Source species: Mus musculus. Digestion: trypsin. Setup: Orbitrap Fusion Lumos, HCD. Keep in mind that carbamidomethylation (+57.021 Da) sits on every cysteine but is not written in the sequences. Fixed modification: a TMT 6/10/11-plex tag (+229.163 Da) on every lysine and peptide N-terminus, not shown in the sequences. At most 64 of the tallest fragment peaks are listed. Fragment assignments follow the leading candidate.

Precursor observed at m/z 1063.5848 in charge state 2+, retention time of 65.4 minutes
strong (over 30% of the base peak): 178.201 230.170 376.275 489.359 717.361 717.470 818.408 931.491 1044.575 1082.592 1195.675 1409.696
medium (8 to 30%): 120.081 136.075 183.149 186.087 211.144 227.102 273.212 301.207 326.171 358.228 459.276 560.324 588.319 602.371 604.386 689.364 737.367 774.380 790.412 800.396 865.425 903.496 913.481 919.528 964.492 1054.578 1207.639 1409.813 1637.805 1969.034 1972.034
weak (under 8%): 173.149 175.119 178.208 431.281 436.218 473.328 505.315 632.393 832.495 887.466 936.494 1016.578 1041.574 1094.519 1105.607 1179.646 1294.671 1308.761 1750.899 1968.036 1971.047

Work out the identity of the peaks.
376.275 [y1], 489.359 [y2], 604.386 [y3], 717.470 [y4], 832.495 [y5], 919.528 [y6], 1082.592 [y7], 1195.675 [y8], 1308.761 [y9], 1409.813 [y10], 913.481 [y14^2+], 301.207 [b1], 358.228 [b2], 459.276 [b3], 588.319 [b4], 717.361 [b5], 818.408 [b6], 931.491 [b7], 1044.575 [b8], 1207.639 [b9], 1294.671 [b10], 1409.696 [b11], 1637.805 [b13], 1750.899 [b14], 800.396 [b6-H2O], 273.212 [a1], 431.281 [a3], 560.324 [a4], 689.364 [a5], 790.412 [a6], 903.496 [a7], 1016.578 [a8], 1179.646 [a9], 1054.578 [p-H2O^2+], 136.075 [imm Y], 230.170 [cleaved tag]

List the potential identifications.
AGTEETILYSDIDLK (confidence 0.99)

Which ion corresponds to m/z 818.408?
m/z 818.408 = b6; the first 6 residues (AGTEET), charge 1+.

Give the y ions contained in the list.
y1, y2, y3, y4, y5, y6, y7, y8, y9, y10 and y14.

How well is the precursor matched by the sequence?
Computed m/z 1063.5853, giving -0.5 ppm error.

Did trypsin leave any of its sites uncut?
Missed sites: 0.